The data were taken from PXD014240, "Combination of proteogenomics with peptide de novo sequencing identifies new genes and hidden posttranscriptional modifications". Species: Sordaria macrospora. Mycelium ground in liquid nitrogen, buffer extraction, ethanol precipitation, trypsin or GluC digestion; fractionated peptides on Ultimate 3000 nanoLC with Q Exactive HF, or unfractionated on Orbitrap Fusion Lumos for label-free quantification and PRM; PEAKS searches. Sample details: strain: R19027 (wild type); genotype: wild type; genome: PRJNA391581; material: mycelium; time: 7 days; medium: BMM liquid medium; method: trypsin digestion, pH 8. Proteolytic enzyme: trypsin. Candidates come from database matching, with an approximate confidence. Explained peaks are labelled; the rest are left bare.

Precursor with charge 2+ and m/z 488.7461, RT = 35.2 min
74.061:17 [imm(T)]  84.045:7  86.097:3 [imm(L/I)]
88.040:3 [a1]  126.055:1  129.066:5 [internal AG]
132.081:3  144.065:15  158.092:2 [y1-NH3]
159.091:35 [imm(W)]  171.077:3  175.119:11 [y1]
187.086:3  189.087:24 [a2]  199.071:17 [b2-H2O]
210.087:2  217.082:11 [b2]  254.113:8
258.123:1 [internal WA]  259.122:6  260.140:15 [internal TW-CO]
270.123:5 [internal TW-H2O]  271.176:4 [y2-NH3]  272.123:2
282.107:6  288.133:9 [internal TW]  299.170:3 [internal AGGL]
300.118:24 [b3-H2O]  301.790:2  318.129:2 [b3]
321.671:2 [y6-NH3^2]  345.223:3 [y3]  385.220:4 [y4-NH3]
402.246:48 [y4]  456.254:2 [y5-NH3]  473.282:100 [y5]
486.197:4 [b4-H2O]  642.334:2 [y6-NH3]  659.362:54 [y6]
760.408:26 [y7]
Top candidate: DTTWAGGLR
Match confidence: secure, 99%
Next best: n/a
Modifications: none; Chemical formula: C42H65N13O14; Theoretical neutral mass: 975.4774 Da; Precursor error: +0.3 ppm; Backbone bonds with an ion: 6 of 8; Order not fixed by the main ion series: D1-T2, G7-L8